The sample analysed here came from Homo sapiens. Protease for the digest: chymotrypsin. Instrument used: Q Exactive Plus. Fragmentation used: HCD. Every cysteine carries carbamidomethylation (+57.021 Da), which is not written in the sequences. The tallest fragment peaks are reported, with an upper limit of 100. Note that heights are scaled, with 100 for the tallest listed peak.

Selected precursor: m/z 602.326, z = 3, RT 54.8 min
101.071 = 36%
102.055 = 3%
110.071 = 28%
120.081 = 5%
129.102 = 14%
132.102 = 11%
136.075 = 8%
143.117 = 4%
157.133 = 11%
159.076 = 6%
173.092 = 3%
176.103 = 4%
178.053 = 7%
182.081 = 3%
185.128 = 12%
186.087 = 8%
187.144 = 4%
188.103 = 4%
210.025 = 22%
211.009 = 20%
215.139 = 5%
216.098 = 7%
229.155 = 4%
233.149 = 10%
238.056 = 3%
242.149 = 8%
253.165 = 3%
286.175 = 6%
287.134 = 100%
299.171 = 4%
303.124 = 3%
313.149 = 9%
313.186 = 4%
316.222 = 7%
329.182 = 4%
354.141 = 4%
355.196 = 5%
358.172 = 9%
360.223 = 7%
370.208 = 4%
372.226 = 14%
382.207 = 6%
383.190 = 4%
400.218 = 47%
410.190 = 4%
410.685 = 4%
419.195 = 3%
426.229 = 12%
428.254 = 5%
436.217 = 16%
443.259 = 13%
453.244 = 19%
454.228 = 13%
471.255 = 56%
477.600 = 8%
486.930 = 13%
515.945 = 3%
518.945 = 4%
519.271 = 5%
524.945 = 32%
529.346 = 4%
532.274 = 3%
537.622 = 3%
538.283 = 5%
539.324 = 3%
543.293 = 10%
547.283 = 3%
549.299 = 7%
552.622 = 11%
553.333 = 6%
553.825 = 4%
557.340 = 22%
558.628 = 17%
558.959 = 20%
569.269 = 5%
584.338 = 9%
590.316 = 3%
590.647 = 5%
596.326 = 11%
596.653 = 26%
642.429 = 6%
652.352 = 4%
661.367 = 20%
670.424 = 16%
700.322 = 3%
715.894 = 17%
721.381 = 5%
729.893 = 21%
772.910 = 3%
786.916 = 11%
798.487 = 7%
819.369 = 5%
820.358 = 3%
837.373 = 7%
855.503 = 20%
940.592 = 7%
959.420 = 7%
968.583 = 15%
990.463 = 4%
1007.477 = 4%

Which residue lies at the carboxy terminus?
Leucine or isoleucine (L/I)

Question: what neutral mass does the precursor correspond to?
First m/z − 1.00728, then × 3: 1803.956 Da.

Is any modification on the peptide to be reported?
No, none.

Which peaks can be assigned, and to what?
132.102 -> y1, 233.149 -> y2, 700.322 -> y6, 837.373 -> y7, 419.195 -> y7²⁺, 1007.477 -> y9, 557.340 -> b5, 670.424 -> b6, 798.487 -> b7, 855.503 -> b8, 428.254 -> b8²⁺, 968.583 -> b9, 553.333 -> b10²⁺, 661.367 -> b12²⁺, 729.893 -> b13²⁺, 786.916 -> b14²⁺, 215.139 -> y2-H2O, 329.182 -> y3-H2O, 819.369 -> y7-H2O, 820.358 -> y7-NH3, 410.190 -> y7-H2O²⁺, 410.685 -> y7-NH3²⁺, 990.463 -> y9-NH3, 253.165 -> b2-NH3, 539.324 -> b5-H2O, 652.352 -> b12-H2O²⁺, 721.381 -> b13-NH3²⁺, 529.346 -> a5, 642.429 -> a6, 940.592 -> a9, 596.326 -> prec-H2O³⁺, 596.653 -> prec-NH3³⁺, 299.171 -> internal IQG, 354.141 -> internal HTD, 101.071 -> Imm-Q, 110.071 -> Imm-H

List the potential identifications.
#1 LRTSVIQGIHTDHNTL: very high, 99%